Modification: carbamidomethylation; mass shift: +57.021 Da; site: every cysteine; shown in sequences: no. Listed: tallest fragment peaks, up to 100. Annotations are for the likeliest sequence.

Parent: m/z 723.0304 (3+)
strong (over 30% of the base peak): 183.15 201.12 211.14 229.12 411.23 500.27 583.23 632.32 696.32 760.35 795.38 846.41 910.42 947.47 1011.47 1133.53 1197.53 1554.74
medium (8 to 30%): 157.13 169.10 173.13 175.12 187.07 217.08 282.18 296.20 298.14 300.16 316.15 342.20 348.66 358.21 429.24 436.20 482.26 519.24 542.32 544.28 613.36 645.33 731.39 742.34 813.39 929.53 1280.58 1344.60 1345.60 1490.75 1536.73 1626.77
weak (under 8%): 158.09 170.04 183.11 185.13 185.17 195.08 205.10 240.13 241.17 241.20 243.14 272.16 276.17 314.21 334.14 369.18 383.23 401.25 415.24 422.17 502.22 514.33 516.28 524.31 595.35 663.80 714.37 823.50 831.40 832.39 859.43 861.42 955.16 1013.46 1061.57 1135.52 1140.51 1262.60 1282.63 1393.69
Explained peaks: 175.12 (y1 +R) | 276.17 (y2 +T) | 436.20 (y3 +C) | 583.23 (y4 +M(+15.99)) | 696.32 (y5 +L) | 348.66 (y5(2+)) | 795.38 (y6 +V) | 910.42 (y7 +D) | 1011.47 (y8 +T) | 1140.51 (y9 +E) | 1197.53 (y10 +G) | 1344.60 (y11 +F) | 1554.74 (y13 +PL) | 813.39 (y14(2+) +A) | 229.12 (b2 +ID) | 342.20 (b3 +L) | 429.24 (b4 +S) | 542.32 (b5 +I) | 613.36 (b6 +A) | 823.50 (b8 +PL) | 158.09 (y1-17) | 519.24 (y4-64) | 632.32 (y5-64) | 731.39 (y6-64) | 846.41 (y7-64) | 947.47 (y8-64) | 1133.53 (y10-64) | 663.80 (y11-18(2+)) | 1393.69 (y12-64) | 1536.73 (y13-18) | 861.42 (y15-17(2+)) | 411.23 (b4-18) | 524.31 (b5-18) | 595.35 (b6-18) | 201.12 (a2) | 314.21 (a3) | 514.33 (a5) | 157.13 (int. IA-28) | 169.10 (int. AP) | 183.15 (int. PL-28) | 185.13 (int. IA) | 187.07 (int. GE) | 205.10 (int. FG) | 211.14 (int. PL) | 217.08 (int. TD) | 272.16 (int. SIA) | 282.18 (int. IAP) | 298.14 (int. DLS-18) | 316.15 (int. DLS) | 334.14 (int. FGE) | 358.21 (int. PLF) | 415.24 (int. PLFG) | 544.28 (int. PLFGE) | 645.33 (int. PLFGET) | 1345.60 (y11 iso1)
First choice: IDLSIAPLFGETDVLM(+15.99)CTR
Estimated confidence: 99%
Other candidates: none in contention
Molecular formula: C94H155N23O31S2
Matched intensity: 80%
Backbone bonds with an ion: 16 of 18
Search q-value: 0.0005
Observed mass: 2166.069 Da

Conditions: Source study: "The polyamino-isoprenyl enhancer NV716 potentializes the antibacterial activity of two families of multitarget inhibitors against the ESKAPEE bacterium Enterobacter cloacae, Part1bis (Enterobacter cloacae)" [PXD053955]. The sample was taken from Enterobacter cloacae. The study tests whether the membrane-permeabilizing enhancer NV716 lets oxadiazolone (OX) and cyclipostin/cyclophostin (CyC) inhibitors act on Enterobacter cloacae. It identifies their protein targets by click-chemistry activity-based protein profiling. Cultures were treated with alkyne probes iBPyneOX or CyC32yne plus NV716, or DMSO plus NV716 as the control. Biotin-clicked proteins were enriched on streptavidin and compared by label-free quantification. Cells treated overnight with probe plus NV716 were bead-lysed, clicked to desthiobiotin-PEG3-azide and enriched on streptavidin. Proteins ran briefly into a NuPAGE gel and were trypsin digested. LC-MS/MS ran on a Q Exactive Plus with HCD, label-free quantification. The digesting enzyme was trypsin. Instrument = Q Exactive Plus. Fragment m/z values are singly charged equivalents where a charge could be assigned, and as recorded otherwise.